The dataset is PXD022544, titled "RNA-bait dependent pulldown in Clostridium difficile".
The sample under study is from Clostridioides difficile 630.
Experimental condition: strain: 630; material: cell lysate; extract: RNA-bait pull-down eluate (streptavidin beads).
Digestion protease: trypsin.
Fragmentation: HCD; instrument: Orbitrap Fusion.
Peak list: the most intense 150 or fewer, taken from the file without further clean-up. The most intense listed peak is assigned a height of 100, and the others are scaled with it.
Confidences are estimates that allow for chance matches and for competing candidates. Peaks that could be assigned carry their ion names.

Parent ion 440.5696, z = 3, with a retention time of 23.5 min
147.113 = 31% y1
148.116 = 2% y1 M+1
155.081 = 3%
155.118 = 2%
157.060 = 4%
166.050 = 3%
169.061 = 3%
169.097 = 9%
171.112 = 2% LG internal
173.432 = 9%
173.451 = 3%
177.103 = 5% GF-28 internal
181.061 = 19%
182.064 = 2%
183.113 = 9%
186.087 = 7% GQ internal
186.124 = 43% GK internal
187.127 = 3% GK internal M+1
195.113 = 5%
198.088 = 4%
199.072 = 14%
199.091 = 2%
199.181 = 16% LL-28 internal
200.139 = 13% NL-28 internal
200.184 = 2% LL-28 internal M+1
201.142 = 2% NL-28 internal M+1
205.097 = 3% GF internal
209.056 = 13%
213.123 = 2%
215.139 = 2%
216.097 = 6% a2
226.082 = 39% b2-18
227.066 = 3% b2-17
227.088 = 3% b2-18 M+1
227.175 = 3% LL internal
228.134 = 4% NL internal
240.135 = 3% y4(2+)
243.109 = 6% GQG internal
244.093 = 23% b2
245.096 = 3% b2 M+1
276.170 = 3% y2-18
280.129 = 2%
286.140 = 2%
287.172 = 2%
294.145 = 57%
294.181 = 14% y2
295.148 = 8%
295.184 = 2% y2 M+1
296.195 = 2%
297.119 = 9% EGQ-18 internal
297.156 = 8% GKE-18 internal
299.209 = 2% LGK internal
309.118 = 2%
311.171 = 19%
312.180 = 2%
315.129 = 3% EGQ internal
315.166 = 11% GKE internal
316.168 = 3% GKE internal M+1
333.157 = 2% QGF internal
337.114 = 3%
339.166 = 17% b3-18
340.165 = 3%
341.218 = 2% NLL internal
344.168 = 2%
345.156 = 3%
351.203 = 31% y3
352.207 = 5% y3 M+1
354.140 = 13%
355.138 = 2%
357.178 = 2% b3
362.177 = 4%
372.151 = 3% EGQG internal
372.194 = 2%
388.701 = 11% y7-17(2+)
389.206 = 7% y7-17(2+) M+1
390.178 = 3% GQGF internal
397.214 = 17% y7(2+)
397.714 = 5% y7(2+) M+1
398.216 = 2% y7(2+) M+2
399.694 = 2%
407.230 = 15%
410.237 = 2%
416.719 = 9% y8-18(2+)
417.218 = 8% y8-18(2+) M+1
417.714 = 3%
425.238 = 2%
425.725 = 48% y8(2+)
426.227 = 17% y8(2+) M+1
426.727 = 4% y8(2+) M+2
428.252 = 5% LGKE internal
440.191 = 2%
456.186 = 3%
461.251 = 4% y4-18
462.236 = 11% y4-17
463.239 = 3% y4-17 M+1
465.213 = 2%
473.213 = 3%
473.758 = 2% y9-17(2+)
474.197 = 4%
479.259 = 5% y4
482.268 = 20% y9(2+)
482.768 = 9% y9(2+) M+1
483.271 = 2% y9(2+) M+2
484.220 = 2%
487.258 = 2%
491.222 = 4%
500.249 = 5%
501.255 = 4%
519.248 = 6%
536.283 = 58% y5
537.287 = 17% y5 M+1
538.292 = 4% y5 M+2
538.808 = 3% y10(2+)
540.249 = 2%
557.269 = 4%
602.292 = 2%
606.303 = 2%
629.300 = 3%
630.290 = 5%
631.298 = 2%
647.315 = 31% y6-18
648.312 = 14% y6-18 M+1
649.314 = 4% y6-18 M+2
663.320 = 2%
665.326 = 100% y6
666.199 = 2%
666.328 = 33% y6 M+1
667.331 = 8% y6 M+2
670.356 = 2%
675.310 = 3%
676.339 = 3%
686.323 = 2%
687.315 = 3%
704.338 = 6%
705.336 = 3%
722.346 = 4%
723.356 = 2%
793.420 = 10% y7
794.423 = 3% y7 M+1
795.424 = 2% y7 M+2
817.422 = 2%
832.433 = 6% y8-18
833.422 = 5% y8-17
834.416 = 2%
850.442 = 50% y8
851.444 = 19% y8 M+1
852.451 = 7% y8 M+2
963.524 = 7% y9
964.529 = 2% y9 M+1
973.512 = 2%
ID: ENLLGKEGQGFK (secure, 99%)
Modified residues: none | Precursor error: -0.9 ppm | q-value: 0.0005 | Measured neutral mass: 1318.687 Da